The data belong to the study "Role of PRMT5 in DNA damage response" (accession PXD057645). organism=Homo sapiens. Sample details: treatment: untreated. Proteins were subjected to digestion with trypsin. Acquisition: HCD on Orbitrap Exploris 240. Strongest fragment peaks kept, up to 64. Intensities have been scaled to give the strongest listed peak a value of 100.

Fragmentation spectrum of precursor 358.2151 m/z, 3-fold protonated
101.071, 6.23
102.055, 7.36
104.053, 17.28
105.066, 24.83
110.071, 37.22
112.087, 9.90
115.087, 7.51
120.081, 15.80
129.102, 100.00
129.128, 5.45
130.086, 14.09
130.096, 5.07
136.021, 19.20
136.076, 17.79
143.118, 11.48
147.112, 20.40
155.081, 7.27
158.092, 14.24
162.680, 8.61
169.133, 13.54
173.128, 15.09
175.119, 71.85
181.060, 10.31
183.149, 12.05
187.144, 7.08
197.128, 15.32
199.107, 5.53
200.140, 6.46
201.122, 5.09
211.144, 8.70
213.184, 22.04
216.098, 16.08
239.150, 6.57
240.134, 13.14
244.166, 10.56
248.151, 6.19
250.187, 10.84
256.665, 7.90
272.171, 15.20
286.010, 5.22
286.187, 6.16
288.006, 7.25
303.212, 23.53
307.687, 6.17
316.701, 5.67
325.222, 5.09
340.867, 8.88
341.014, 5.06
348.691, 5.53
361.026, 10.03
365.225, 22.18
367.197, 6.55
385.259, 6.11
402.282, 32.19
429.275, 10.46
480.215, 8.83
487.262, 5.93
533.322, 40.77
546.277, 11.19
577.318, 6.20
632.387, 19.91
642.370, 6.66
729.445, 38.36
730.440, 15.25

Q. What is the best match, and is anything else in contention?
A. SQKPVMVKR (confident, 99%)

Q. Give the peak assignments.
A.
- y(1), 175.119
- y(4), 533.322
- y(6), 729.445
- y(3), 402.282
- y(2), 303.212
- y(6)^2, 365.225
- y(5), 632.387
- imm(M), 104.053
- b(2), 216.098
- y(1)-17, 158.092
- y(7)^2, 429.275
- imm(R-17), 112.087
- imm(Q), 101.071
- y(2)-17, 286.187
- y(3)-17, 385.259
- y(5)^2, 316.701
- internal KPV, 325.222

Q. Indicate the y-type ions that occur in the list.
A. y1, y2, y3, y4, y5, y6 and y7.